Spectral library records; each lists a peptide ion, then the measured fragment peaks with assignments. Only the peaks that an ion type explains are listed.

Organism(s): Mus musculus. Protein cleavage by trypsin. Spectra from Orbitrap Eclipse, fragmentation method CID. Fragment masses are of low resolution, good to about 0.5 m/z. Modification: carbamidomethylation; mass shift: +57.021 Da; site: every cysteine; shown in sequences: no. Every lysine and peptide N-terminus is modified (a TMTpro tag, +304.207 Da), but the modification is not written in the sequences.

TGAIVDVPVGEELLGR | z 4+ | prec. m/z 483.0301
(215.20,0.13) [y2-17], (232.22,0.62) [y2], (345.28,0.72) [y3], (373.96,0.96) [b5^2], (387.51,0.16) [y7^2]
(431.46,0.45) [b6^2], (458.43,0.38) [y4], (459.60,0.11) [y4 13C], (529.39,0.68) [b8^2], (534.77,1.00) [y10^2]
(587.43,0.26) [y5], (592.29,0.28) [y11^2], (642.29,0.85) [y12^2], (647.46,0.86) [b4], (648.54,0.32) [b4 13C]
(736.80,0.25) [b12^2], (773.46,0.27) [y7], (774.61,0.16) [y7 13C], (861.52,0.26) [b6], (862.52,0.12) [b6 13C]
(960.60,0.36) [b7], (961.57,0.16) [b7 13C], (969.61,0.11) [y9]
Posterior probability: 99%